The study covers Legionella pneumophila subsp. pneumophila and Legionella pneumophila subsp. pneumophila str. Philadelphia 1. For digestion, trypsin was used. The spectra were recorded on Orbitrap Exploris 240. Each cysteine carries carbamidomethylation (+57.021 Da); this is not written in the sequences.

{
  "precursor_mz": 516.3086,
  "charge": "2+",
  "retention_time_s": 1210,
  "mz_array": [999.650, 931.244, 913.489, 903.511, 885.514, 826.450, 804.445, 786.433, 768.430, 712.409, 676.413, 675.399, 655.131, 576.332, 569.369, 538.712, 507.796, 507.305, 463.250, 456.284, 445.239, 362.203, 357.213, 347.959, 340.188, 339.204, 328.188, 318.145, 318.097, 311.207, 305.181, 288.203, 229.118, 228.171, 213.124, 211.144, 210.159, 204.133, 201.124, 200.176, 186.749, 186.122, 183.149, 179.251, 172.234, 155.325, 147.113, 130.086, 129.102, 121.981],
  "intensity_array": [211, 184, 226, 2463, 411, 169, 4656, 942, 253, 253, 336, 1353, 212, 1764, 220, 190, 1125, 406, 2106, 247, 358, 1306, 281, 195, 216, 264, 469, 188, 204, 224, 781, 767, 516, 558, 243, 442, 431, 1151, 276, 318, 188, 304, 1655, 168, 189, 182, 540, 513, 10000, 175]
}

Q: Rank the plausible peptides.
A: KVEVITGTGK
Confidence in the match: 0.99

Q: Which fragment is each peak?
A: 147.113 y1; 204.133 y2; 305.181 y3; 362.203 y4; 463.250 y5; 576.332 y6; 675.399 y7; 804.445 y8; 903.511 y9; 228.171 b2; 357.213 b3; 456.284 b4; 569.369 b5; 885.514 b9; 129.102 y1-H2O; 130.086 y1-NH3; 186.122 y2-H2O; 445.239 y5-H2O; 786.433 y8-H2O; 210.159 b2-H2O; 211.144 b2-NH3; 339.204 b3-H2O; 340.188 b3-NH3; 200.176 a2; 507.305 p-H2O++; 507.796 p-NH3++; 201.124 int. VE-CO; 229.118 int. VE; 328.188 int. VEV

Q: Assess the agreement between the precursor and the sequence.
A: +0.4 ppm, based on a calculated m/z of 516.3084.